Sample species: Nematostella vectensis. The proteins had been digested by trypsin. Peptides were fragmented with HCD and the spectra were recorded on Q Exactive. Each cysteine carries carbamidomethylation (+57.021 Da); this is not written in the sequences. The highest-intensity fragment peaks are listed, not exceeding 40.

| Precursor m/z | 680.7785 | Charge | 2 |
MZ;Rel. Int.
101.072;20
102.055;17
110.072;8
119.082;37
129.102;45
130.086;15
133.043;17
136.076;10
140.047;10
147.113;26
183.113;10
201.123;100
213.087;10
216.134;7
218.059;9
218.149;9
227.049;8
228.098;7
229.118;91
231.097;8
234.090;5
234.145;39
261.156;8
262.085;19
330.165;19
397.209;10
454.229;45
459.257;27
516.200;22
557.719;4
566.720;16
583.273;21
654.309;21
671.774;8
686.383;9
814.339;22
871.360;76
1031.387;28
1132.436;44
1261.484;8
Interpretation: VETCGCAEGYSK
Match confidence: confident, 99%
Other candidates: -
Molecular formula: C54H85N15O22S2
Calculated mass: 1359.5435 Da
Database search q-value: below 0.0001
Source protein: Vacuolar protein sorting-associated protein 26C (NEMVEDRAFT_v1g167750, A7S8I4)
Residues: 217-228
Fragment ions:
mz,ion
201.123,a2
229.118,b2
871.360,y8
454.229,y4
129.102,y1-H2O
1132.436,y10
234.145,y2
1031.387,y9
147.113,y1
814.339,y7
516.200,y9++
654.309,y6
583.273,y5
262.085,int. TC
330.165,b3
133.043,imm C(cam)
102.055,imm E
566.720,y10++
130.086,y1-NH3
136.076,imm Y
397.209,y3
213.087,int. ET-H2O
218.059,int. CG
671.774,p-H2O++
231.097,int. ET
1261.484,y11
216.134,y2-H2O
234.090,int. TC-CO
557.719,y10-H2O++